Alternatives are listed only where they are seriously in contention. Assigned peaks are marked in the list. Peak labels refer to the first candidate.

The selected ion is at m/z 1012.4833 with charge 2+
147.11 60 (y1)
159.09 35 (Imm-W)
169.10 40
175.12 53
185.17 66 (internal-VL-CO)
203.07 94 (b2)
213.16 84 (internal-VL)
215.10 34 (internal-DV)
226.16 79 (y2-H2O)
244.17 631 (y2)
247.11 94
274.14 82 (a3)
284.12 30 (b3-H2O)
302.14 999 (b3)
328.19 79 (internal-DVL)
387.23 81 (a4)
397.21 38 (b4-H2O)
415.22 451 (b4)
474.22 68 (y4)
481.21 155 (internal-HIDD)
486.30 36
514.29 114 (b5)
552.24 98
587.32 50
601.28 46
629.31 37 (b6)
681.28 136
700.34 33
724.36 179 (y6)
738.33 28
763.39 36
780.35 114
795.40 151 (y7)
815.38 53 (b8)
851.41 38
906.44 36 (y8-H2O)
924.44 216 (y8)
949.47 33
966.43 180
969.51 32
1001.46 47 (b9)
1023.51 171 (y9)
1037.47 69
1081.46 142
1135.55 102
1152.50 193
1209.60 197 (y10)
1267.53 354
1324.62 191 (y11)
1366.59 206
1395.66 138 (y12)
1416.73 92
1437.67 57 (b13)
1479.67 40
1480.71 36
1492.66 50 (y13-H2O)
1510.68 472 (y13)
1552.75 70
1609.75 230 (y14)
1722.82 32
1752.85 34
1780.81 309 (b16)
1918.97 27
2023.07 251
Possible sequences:
  SDVLVDADWVEAHIDDPK | secure
Modified residues: none | Mass error: -0.7 ppm | Cleavages seen: 15 of 17 | Protein match: Sulfurtransferase (SRIMR7_16605, A0ABY3Z0J4) | Protein positions: 4-21

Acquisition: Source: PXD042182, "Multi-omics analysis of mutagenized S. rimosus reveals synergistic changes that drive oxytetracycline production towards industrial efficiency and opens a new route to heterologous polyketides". Organism(s): Streptomyces rimosus subsp. rimosus. Conditions of this sample: material: cells. Proteins were subjected to digestion with trypsin. Spectrometer: Q Exactive HF. Note that fragments of known charge are reported as if singly charged.